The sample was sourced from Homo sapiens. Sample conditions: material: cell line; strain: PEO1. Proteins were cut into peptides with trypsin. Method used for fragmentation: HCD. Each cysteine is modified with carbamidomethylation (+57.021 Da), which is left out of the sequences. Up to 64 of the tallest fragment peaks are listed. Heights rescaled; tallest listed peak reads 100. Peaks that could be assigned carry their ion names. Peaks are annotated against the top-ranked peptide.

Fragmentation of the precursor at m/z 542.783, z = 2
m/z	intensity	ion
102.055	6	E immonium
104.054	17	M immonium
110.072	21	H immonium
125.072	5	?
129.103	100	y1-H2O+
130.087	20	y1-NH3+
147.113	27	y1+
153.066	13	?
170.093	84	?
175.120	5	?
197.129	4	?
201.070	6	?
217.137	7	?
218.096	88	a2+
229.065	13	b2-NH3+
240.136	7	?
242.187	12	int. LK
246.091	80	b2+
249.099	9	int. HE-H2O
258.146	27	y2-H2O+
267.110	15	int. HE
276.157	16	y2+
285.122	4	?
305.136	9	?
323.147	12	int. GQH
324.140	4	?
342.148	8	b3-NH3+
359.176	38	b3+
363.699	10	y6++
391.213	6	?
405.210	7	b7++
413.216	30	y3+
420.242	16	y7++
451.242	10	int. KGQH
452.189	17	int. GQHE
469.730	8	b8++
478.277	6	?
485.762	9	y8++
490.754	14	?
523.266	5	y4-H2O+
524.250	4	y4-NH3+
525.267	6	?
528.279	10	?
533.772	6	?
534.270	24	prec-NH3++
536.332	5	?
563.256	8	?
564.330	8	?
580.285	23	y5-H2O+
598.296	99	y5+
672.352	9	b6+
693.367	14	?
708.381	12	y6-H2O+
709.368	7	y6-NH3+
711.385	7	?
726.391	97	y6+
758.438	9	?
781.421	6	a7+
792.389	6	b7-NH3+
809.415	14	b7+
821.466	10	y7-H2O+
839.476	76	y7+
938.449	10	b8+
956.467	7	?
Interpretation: NMLKGQHEK - confident
PTMs: none | Molecular formula: C45H77N15O14S | Protein: PC4 and SFRS1-interacting protein (PSIP1, O75475) | Location: 301-309